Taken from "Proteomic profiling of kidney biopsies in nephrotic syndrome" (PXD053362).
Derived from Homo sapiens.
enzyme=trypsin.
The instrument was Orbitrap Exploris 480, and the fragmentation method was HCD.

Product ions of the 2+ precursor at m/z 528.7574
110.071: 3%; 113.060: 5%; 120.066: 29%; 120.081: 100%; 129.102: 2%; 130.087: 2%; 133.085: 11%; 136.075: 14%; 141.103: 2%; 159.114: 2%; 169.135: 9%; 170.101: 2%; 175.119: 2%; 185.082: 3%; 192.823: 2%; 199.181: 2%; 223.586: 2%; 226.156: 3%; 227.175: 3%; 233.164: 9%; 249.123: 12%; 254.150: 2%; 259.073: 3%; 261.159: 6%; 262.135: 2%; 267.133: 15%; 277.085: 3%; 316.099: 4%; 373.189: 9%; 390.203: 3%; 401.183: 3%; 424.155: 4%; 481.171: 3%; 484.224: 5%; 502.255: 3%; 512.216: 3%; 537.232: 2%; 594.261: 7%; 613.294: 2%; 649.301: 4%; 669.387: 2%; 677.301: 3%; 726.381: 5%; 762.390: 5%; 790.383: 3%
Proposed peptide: IFEM(+15.99)GPVFT
Assignment confidence: secure
PTMs: oxidation on M4
Bonds covered: 6 of 8
Taxon: Homo sapiens
Specificity: one end was not made by the enzyme
Order not fixed by the main ion series: I1-F2, P6-V7
Labelled peaks: {"120.066": "y1", "120.081": "Imm-F", "233.164": "a2", "249.123": "y2-H2O", "254.150": "internal GPV", "259.073": "internal EM(+15.99)-H2O", "261.159": "b2", "267.133": "y2", "277.085": "internal EM(+15.99)", "390.203": "b3", "401.183": "internal M(+15.99)GPV", "424.155": "internal FEM(+15.99)", "537.232": "b4", "594.261": "b5", "649.301": "y6-H2O", "726.381": "b7-CH4SO", "762.390": "a7", "790.383": "b7"}